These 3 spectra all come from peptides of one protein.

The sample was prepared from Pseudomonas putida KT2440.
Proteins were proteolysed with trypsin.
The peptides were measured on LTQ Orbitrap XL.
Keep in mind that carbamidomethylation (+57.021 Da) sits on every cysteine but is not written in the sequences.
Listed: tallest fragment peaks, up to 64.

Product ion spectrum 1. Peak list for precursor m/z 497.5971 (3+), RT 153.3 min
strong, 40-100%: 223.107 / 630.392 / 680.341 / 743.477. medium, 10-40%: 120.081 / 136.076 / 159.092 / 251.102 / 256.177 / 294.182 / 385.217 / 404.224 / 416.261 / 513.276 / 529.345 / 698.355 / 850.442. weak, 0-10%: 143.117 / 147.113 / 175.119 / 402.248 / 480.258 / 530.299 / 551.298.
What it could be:
- RVEQQGIEAWFK 0.99
Labelled peaks: y1 = 147.113, y2 = 294.182, y3 = 480.258, y4 = 551.298, y5 = 680.341, y7 = 850.442, b2 = 256.177, b3 = 385.217, b4 = 513.276, b6 = 698.355, b2-17(2+) = 120.081, immonium W = 159.092

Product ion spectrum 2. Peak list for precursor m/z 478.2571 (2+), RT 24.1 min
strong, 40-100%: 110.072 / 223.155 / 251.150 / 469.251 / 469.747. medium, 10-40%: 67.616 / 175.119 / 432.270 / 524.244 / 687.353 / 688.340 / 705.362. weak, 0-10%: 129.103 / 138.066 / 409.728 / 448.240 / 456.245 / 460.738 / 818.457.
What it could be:
- HLSADRTR 0.99
Labelled peaks: y1 = 175.119, y3 = 432.270, y6 = 705.362, y7 = 818.457, y7(2+) = 409.728, b2 = 251.150, b5 = 524.244, y6-18 = 687.353, y6-17 = 688.340, a2 = 223.155, prec-18(2+) = 469.251, prec-17(2+) = 469.747, immonium H = 110.072

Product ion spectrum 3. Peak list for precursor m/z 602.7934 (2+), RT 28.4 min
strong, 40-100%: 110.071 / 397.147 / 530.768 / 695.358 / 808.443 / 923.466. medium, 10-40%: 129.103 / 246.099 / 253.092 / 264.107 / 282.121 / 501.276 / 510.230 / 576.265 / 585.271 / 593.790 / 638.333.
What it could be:
- GSHDIGHATGPR 0.99
Labelled peaks: y5 = 501.276, y6 = 638.333, y7 = 695.358, y8 = 808.443, y9 = 923.466, y10(2+) = 530.768, b3 = 282.121, b4 = 397.147, b5 = 510.230, b3-18 = 264.107, prec-18(2+) = 593.790, internal-HD = 253.092, immonium H = 110.071

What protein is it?
Isoleucine--tRNA ligase (ileS, Q88Q92).

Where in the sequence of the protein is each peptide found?
HLSADRTR (113-120), RVEQQGIEAWFK (502-513), GSHDIGHATGPR (550-561).

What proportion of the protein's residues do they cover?
The coverage comes to 32 of 943 residues, or 3%.